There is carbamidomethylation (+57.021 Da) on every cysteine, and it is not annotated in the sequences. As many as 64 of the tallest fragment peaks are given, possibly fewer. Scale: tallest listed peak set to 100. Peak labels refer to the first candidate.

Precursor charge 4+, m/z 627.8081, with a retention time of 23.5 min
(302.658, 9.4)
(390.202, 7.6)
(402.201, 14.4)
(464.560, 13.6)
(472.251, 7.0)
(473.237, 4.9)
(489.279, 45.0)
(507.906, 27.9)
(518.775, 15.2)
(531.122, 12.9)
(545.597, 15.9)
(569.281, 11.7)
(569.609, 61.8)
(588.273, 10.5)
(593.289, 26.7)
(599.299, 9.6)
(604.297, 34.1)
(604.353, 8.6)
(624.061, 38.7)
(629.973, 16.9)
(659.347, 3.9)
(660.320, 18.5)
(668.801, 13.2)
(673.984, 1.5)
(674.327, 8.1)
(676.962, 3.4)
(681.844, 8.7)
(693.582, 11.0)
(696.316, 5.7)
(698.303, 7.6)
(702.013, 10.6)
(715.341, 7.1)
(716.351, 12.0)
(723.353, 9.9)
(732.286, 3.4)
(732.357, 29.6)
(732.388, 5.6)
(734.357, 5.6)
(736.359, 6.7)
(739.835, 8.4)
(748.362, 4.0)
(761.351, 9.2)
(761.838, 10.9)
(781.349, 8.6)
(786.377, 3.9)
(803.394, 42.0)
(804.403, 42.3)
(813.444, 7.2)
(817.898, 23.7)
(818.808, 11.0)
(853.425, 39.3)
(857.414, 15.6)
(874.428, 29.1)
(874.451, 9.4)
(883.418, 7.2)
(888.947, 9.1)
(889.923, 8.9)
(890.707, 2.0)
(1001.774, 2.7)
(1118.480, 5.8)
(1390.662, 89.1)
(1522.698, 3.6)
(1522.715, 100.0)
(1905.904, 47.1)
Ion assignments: 390.202 = y3+ +SQR | 489.279 = y4+ +V | 604.297 = y5+ +D | 302.658 = y5++ | 732.357 = y6+ +Q | 803.394 = y7+ +A | 402.201 = y7++ | 874.428 = y8+ +A | 804.403 = y15++ | 660.320 = b12++ | 1390.662 = b13+ +A | 761.351 = b14++ +M | 507.906 = b14+++ | 817.898 = b15++ +L | 545.597 = b15+++ | 853.425 = b16++ +A | 569.281 = b16+++ | 888.947 = b17++ +A | 673.984 = b19+++ +QD | 472.251 = y4-NH3+ | 715.341 = y6-NH3+ | 786.377 = y7-NH3+ | 857.414 = y8-NH3+ | 883.418 = b8-H2O+
Match: VKADRDESSPYAAMLAAQDVSQR (0.90)
Mods: none
Error: -1.7 ppm
Backbone bonds with an ion: 10 of 22
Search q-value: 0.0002
Stretches of unproven order: V1-S8, S9-A12, S21-R23

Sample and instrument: Sample source (organism): Nicotiana benthamiana. Experimental condition: material: leaf; treatment: TurboID-EYFP-p14 (bait); extract: streptavidin enrichment of biotinylated proteins; dose: 200 µM biotin; time: 40 h post-infiltration plus 6 h biotin; method: timsTOF Pro 2, DDA. Digest: trypsin.